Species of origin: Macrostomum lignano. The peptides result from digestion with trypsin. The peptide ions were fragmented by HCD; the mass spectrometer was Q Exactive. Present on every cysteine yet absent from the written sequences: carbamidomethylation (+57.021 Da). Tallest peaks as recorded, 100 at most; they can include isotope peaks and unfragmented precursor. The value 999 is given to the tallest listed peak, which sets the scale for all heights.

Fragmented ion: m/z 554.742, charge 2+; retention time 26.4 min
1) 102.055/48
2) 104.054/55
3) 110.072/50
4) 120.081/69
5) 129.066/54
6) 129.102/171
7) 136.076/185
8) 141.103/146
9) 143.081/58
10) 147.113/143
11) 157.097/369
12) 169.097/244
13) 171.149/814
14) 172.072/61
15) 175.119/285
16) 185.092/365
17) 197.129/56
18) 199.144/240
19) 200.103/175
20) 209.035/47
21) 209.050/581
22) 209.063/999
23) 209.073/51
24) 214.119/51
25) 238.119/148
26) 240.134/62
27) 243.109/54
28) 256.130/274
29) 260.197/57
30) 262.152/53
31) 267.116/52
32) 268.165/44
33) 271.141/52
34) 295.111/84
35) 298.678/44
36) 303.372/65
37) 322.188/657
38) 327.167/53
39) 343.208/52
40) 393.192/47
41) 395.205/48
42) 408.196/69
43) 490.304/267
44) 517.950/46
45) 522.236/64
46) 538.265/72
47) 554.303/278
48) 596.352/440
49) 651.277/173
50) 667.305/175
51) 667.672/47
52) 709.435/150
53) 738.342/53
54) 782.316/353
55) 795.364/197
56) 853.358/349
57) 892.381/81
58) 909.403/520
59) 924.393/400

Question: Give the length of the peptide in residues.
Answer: Peptide length = 10 residues.

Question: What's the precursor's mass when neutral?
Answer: 1107.469 Da, calculated as (m/z − 1.00728) × 2.

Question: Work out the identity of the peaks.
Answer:
mz,ion
175.119,y1
262.152,y2
393.192,y3
522.236,y4
651.277,y5
782.316,y6
853.358,y7
924.393,y8
185.092,b2
256.130,b3
327.167,b4
238.119,b3-H2O
157.097,a2
240.134,internal-PAA
102.055,Imm-E
104.054,Imm-M

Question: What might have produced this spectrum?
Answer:
- SPAAMEEMSR | 99%